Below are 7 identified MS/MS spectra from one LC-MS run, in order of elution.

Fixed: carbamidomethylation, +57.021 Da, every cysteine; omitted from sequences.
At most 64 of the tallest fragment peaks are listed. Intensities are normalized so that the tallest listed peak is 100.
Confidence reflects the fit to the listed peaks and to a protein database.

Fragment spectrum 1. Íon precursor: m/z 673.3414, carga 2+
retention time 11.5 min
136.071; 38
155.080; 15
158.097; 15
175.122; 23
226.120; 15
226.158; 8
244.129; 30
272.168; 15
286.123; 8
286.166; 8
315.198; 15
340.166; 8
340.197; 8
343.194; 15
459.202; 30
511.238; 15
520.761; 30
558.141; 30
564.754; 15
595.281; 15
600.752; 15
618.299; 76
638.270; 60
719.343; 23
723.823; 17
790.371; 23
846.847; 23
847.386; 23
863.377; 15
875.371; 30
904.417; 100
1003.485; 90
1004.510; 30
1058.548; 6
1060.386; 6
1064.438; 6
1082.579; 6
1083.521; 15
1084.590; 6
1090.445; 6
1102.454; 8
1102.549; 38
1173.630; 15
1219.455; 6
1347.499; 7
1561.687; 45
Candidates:
* ATAVVNATGPMADK 0.90
Calculated monoisotopic mass: 1344.6708 Da
Backbone bonds with an ion: 6 of 13
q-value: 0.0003
Precursor neutral mass: 1344.668 Da
Peak identities: 155.080 -> b2-H2O; 226.120 -> b3-H2O; 244.129 -> b3; 286.123 -> int GPM; 343.194 -> b4; 618.299 -> y6; 719.343 -> y7; 790.371 -> y8; 904.417 -> y9; 1003.485 -> y10; 1102.549 -> y11

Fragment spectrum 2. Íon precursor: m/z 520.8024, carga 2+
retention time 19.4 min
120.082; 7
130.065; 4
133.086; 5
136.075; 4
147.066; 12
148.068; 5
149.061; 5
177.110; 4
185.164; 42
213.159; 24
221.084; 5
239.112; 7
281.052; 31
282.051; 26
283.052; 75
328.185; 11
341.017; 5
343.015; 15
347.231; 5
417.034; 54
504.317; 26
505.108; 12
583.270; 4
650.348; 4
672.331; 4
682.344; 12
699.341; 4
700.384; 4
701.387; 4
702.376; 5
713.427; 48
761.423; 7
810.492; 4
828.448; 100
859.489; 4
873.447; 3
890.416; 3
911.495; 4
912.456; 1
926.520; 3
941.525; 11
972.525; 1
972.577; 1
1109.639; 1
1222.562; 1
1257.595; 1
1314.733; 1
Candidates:
* VIDPQELVK 0.90
Calculated monoisotopic mass: 1039.5914 Da
Backbone bonds with an ion: 4 of 8
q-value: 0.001
Precursor neutral mass: 1039.590 Da
Peak identities: 185.164 -> a2; 213.159 -> b2; 328.185 -> b3; 682.344 -> b6; 713.427 -> y6; 828.448 -> y7; 941.525 -> y8

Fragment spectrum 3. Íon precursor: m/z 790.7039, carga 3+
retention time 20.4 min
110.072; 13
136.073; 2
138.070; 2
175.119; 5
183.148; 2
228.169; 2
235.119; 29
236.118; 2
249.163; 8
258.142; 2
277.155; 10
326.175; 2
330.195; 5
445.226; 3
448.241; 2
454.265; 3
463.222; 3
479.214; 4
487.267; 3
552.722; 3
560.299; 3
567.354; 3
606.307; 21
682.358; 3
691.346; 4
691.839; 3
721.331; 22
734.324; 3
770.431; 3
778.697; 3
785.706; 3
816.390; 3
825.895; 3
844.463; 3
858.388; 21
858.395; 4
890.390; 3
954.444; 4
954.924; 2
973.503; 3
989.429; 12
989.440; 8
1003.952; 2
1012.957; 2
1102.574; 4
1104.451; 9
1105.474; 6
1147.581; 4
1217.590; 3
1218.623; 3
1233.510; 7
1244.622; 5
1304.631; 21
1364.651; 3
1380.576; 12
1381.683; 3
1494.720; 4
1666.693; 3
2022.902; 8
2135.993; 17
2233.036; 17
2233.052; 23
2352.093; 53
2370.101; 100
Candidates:
* HPLDKINTAFEDMHDGTCIR 0.99
Calculated monoisotopic mass: 2369.0892 Da
Backbone bonds with an ion: 15 of 19
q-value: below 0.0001
Precursor neutral mass: 2369.090 Da
Peak identities: 110.072 -> imm. H; 175.119 -> y1; 235.119 -> b2; 330.195 -> b3-H2O; 445.226 -> b4-H2O; 448.241 -> y3; 454.265 -> int PLDK; 463.222 -> b4; 487.267 -> b9-NH3++; 552.722 -> y9++; 560.299 -> b10-H2O++; 567.354 -> int PLDKI; 606.307 -> y5; 691.346 -> b12++; 721.331 -> y6; 816.390 -> b14-H2O++; 858.388 -> y7; 890.390 -> y15++; 954.444 -> y16++; 973.503 -> b9-NH3; 989.429 -> y8; 1104.451 -> y9; 1233.510 -> y10; 1364.651 -> b12-NH3; 1380.576 -> y11; 1381.683 -> b12; 1494.720 -> b13-H2O; 1666.693 -> y14; 2022.902 -> y17; 2135.993 -> y18; 2233.036 -> y19; 2370.101 -> prec

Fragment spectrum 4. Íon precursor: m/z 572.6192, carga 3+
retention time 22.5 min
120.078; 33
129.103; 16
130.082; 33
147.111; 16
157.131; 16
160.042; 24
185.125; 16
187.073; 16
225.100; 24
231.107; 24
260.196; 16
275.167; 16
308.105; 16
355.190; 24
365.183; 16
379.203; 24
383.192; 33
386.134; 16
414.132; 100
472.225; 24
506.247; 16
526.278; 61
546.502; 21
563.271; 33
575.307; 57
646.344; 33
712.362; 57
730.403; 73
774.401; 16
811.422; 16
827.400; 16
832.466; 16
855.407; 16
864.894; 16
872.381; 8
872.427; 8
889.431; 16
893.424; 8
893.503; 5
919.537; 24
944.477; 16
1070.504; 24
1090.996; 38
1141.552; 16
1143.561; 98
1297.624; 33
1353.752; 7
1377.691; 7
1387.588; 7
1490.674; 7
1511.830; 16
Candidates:
* EGTIPTDLDQATGLER 0.90
Calculated monoisotopic mass: 1714.8374 Da
Backbone bonds with an ion: 5 of 15
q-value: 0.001
Precursor neutral mass: 1714.836 Da
Peak identities: 187.073 -> b2; 379.203 -> y7-NH3++; 383.192 -> b4-H2O; 575.307 -> y5; 646.344 -> y6; 774.401 -> y7; 827.400 -> b8; 872.427 -> y8-NH3; 889.431 -> y8; 1070.504 -> b10; 1141.552 -> b11; 1297.624 -> y12-H2O

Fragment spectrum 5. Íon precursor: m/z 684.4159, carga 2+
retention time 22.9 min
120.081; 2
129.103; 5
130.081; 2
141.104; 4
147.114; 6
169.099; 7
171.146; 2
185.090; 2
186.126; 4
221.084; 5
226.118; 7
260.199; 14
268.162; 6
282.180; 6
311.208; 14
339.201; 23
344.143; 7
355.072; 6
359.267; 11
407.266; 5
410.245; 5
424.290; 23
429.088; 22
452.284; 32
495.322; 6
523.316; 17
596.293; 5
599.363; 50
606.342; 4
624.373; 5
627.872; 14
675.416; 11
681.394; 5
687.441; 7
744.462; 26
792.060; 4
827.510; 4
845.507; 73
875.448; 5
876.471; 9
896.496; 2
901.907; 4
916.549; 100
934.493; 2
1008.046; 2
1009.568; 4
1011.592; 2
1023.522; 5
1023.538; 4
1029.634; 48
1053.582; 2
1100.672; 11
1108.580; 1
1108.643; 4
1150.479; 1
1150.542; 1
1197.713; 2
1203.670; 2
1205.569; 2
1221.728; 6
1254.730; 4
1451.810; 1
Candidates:
* LGPALATGNTIVLK 0.99
Calculated monoisotopic mass: 1366.8184 Da
Backbone bonds with an ion: 12 of 13
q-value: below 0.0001
Precursor neutral mass: 1366.817 Da
Peak identities: 129.103 -> y1-H2O; 141.104 -> int PA-CO; 147.114 -> y1; 169.099 -> int PA; 226.118 -> int GPA; 260.199 -> y2; 268.162 -> b3; 282.180 -> int PAL; 311.208 -> a4; 339.201 -> b4; 359.267 -> y3; 424.290 -> a5; 452.284 -> b5; 523.316 -> b6; 599.363 -> y12++; 624.373 -> b7; 627.872 -> y13++; 675.416 -> prec-H2O++; 681.394 -> b8; 687.441 -> y6; 744.462 -> y7; 827.510 -> y8-H2O; 845.507 -> y8; 896.496 -> b10; 916.549 -> y9; 1009.568 -> b11; 1029.634 -> y10; 1100.672 -> y11; 1108.643 -> b12; 1197.713 -> y12; 1221.728 -> b13; 1254.730 -> y13

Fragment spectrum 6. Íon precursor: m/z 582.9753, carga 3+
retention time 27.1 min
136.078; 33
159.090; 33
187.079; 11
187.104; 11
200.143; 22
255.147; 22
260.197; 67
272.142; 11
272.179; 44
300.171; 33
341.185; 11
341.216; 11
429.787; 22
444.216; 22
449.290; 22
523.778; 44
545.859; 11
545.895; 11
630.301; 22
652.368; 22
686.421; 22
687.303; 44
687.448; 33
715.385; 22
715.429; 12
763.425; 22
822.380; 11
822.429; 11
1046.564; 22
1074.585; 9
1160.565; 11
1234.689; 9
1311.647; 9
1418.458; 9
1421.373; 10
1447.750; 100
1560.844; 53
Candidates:
* WLTGDKDACVDLLLK 0.90
Calculated monoisotopic mass: 1745.9022 Da
Backbone bonds with an ion: 5 of 14
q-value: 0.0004
Precursor neutral mass: 1745.904 Da
Peak identities: 159.090 -> imm. W; 260.197 -> y2; 272.179 -> a2; 300.171 -> b2; 444.216 -> b8++; 523.778 -> y9++; 715.385 -> y13-H2O++; 1046.564 -> y9; 1447.750 -> y13; 1560.844 -> y14

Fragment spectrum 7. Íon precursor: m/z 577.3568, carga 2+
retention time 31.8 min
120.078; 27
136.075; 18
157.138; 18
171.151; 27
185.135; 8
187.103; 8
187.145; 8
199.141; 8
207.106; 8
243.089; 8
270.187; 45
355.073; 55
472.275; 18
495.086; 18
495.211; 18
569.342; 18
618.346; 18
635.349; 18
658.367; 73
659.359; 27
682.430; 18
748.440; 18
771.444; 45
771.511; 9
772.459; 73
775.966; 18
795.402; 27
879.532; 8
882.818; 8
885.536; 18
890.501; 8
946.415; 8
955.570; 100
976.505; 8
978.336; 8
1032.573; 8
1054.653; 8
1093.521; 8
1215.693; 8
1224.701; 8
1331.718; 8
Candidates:
* VVAIIWPLSR 0.98
Calculated monoisotopic mass: 1152.7019 Da
Backbone bonds with an ion: 5 of 9
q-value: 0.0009
Precursor neutral mass: 1152.699 Da
Peak identities: 171.151 -> a2; 199.141 -> b2; 658.367 -> y5; 682.430 -> b6; 771.444 -> y6; 955.570 -> y8; 1054.653 -> y9

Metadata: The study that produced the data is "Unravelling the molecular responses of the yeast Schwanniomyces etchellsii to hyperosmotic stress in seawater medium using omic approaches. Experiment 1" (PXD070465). The sample: organism: Schwanniomyces etchellsii; strain: CECT 11406; material: yeast cells. Peptides were produced with trypsin as the protease. Data acquired on TripleTOF 6600+.